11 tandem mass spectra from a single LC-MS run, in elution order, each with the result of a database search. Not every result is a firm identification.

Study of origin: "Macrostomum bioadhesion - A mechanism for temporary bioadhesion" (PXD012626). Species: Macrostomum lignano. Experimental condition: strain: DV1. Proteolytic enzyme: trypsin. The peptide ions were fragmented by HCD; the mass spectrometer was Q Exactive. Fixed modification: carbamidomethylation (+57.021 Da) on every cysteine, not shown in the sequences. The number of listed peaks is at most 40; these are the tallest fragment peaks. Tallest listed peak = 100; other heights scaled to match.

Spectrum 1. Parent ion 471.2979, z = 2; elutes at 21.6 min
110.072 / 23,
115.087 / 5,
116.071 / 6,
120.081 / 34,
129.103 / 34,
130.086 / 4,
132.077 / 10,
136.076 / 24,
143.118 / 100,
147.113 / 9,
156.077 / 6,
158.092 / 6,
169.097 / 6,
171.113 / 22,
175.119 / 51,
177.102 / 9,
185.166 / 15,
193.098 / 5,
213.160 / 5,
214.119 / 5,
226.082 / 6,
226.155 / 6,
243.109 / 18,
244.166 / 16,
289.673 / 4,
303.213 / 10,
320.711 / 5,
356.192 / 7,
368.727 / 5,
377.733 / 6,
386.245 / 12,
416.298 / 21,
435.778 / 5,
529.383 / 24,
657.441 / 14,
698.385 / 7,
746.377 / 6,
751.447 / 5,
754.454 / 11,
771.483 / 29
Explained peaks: 175.119 -> y1 +R, 303.213 -> y2 +K, 416.298 -> y3 +L, 529.383 -> y4 +I, 657.441 -> y5 +Q, 771.483 -> y6 +N, 386.245 -> y6++, 435.778 -> y7++ +V, 171.113 -> b2 +AV, 158.092 -> y1-NH3, 320.711 -> y5-NH3++, 754.454 -> y6-NH3, 377.733 -> y6-NH3++, 143.118 -> a2, 214.119 -> internal VN, 243.109 -> internal NQ, 356.192 -> internal NQI
Matches:
#1 AVNQILKR | 0.99
Mass error: -0.6 ppm
Bonds covered: 7 of 7
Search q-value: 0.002
Observed mass: 940.581 Da
Stretches of unproven order: none

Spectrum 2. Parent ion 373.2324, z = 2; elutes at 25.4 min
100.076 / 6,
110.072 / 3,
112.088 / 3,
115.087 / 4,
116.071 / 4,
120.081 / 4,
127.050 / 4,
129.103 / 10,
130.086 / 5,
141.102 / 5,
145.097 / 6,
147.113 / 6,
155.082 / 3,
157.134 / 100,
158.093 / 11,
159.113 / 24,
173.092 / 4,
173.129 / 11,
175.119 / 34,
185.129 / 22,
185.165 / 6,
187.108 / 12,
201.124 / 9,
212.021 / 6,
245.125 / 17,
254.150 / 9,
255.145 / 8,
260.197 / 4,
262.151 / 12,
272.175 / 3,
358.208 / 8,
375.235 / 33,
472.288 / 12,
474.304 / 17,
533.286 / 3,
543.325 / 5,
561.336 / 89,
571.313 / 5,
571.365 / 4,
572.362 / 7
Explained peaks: 175.119 -> y1 +R, 262.151 -> y2 +S, 375.235 -> y3 +I, 474.304 -> y4 +V, 561.336 -> y5 +S, 185.129 -> b2 +AL, 158.093 -> y1-NH3, 245.125 -> y2-NH3, 358.208 -> y3-NH3, 543.325 -> y5-H2O, 254.150 -> b3-H2O, 157.134 -> a2, 159.113 -> internal SV-CO, 173.129 -> internal LS-CO, 187.108 -> internal SV, 201.124 -> internal LS, 112.088 -> imm(R-NH3)
Matches:
#1 ALSVISR | 0.90
Mass error: +1.2 ppm
Bonds covered: 5 of 6
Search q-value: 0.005
Observed mass: 744.450 Da
Stretches of unproven order: A1-L2

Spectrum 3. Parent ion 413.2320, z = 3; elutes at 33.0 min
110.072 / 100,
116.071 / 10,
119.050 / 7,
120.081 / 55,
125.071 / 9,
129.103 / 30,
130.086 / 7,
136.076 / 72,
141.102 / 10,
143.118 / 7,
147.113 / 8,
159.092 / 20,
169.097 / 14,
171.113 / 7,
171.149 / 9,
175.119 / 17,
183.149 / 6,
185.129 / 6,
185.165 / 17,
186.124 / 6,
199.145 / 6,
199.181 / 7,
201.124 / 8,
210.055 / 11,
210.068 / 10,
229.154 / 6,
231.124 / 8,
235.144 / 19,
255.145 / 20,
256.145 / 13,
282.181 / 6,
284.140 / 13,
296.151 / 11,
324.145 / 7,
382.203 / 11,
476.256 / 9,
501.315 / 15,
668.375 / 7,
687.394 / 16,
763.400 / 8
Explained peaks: 147.113 -> y1 +K, 763.400 -> y6, 382.203 -> y6++, 129.103 -> y1-H2O, 130.086 -> y1-NH3, 235.144 -> a2, 120.081 -> imm(F), 136.076 -> imm(Y)
Matches:
#1 YVVLPKDFEK | 0.30
#2 none of these | 0.70
Observed mass: 1236.674 Da

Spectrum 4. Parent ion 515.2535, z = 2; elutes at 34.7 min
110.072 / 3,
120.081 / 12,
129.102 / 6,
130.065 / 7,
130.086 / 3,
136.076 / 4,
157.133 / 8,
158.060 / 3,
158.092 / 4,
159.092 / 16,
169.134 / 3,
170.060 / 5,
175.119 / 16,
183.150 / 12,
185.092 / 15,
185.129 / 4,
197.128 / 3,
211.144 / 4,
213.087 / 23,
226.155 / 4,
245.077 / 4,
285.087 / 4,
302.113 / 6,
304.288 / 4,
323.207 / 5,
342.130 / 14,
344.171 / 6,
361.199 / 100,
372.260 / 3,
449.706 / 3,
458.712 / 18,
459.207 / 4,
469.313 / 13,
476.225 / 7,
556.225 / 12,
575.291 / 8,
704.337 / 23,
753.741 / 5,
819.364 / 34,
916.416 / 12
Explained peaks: none made
Matches: no peptide assigned
Observed mass: 1028.492 Da

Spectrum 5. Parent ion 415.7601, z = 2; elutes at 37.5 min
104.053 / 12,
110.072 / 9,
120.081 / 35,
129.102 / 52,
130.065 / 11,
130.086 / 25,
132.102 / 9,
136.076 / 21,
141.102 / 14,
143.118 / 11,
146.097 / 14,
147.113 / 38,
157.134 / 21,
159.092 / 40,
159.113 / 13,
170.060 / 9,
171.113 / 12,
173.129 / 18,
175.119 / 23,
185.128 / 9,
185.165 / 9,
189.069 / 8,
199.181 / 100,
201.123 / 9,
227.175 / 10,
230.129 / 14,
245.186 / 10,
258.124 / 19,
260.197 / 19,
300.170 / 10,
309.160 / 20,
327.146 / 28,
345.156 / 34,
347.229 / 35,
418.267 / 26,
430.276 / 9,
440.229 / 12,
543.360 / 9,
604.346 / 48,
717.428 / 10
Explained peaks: 147.113 -> y1 +K, 260.197 -> y2 +I, 347.229 -> y3 +S, 418.267 -> y4 +A, 604.346 -> y5 +W, 717.428 -> y6 +I, 227.175 -> b2 +II, 129.102 -> y1-H2O, 130.086 -> y1-NH3, 201.123 -> y4-NH3++, 199.181 -> a2, 230.129 -> internal WA-CO, 258.124 -> internal WA, 300.170 -> internal IW, 327.146 -> internal WAS-H2O, 345.156 -> internal WAS, 159.092 -> imm(W)
Matches:
#1 IIWASIK | 0.95
Mass error: -0.6 ppm
Bonds covered: 6 of 6
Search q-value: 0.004
Observed mass: 829.506 Da
Stretches of unproven order: none

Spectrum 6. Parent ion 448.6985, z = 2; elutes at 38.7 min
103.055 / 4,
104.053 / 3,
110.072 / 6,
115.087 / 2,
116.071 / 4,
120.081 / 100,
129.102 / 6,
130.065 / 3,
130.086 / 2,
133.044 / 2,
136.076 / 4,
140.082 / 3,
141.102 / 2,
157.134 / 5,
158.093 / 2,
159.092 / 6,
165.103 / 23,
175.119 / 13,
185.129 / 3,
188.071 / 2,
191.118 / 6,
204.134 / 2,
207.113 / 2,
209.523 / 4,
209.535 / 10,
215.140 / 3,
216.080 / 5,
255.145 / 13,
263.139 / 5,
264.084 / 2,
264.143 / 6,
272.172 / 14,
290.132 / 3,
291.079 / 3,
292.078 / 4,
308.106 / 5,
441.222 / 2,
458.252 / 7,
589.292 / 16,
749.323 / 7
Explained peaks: 175.119 -> y1 +R, 589.292 -> y5, 749.323 -> y6 +C, 308.106 -> b2 +FC, 158.093 -> y1-NH3, 120.081 -> imm(F), 133.044 -> imm(C(cam))
Matches:
#1 FCLDADR | 0.45
#2 none of these | 0.55
Observed mass: 895.382 Da

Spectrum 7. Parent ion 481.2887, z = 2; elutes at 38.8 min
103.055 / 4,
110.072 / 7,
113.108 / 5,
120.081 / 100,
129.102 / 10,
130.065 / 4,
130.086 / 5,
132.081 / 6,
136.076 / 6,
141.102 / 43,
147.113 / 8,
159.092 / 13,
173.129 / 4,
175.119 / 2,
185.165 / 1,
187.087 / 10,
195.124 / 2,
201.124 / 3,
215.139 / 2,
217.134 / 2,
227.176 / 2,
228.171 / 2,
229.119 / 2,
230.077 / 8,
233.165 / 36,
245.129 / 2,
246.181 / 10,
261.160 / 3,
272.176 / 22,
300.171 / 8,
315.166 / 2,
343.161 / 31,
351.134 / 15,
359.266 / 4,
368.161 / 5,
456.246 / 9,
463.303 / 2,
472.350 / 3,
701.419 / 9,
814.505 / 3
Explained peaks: none made
Matches: no confident match
Observed mass: 960.563 Da

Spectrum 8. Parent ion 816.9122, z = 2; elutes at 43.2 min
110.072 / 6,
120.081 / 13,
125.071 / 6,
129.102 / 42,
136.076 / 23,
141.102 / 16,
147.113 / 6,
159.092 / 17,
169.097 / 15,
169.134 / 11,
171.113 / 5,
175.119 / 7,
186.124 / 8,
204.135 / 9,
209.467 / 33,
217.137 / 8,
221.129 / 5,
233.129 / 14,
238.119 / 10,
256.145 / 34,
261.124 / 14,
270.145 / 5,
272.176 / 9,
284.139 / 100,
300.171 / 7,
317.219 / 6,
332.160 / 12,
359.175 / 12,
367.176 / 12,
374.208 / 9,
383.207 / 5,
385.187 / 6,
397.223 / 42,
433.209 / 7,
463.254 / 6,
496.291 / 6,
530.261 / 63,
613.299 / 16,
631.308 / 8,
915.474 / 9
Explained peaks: 147.113 -> y1 +K, 204.135 -> y2 +G, 317.219 -> y3 +L, 915.474 -> y8, 169.097 -> b2 +AP, 332.160 -> b3 +Y, 129.102 -> y1-H2O, 186.124 -> y2-H2O, 141.102 -> a2, 136.076 -> imm(Y)
Matches:
#1 APYLCLPNCQVLGK | 0.80
#2 none of these | 0.20
Observed mass: 1631.810 Da

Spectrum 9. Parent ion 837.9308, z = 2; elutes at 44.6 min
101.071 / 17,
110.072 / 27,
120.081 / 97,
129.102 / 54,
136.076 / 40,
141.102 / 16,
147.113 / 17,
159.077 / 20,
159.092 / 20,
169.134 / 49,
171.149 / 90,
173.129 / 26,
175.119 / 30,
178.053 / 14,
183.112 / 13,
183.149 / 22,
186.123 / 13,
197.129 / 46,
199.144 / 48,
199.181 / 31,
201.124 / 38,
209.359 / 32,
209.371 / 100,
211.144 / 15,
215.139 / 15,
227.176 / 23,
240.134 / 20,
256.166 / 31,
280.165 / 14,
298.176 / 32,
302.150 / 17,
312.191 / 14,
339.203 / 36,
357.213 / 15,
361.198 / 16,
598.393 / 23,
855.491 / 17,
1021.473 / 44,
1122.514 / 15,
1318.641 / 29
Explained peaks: 175.119 -> y1 +R, 361.198 -> y2 +W, 1021.473 -> y8, 1122.514 -> y9 +T, 1318.641 -> y11 +PV, 199.144 -> b2 +VV, 256.166 -> b3 +G, 357.213 -> b4 +T, 339.203 -> b4-H2O, 171.149 -> a2, 280.165 -> internal TPV-H2O, 298.176 -> internal TPV, 120.081 -> imm(F), 159.092 -> imm(W)
Matches:
#1 VVGTPVTPETFGEWR | 0.90
Mass error: +3.4 ppm
Bonds covered: 7 of 14
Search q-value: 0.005
Observed mass: 1673.847 Da
Stretches of unproven order: P5-V6, P8-E13

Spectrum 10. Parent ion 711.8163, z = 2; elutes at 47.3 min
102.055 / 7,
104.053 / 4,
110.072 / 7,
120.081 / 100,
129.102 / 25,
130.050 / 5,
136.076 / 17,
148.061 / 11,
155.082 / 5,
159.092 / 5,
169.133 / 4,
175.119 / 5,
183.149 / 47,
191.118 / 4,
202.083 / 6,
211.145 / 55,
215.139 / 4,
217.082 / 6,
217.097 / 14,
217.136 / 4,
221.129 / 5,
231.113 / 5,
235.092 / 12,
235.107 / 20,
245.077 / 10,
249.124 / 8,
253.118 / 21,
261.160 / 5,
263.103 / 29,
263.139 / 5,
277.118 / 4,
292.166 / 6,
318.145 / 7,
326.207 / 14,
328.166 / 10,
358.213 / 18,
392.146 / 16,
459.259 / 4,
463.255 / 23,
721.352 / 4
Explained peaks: none made
Matches: unknown
Observed mass: 1421.618 Da

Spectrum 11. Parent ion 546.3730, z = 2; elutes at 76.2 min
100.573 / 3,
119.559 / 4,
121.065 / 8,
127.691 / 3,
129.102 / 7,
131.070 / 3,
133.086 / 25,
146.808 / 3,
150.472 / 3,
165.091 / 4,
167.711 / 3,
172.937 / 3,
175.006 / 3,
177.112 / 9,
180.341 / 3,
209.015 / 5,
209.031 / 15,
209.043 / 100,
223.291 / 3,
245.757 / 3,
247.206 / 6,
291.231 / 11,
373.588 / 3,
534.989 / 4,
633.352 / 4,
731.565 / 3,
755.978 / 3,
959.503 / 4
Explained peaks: none made
Matches: no confident match
Observed mass: 1090.731 Da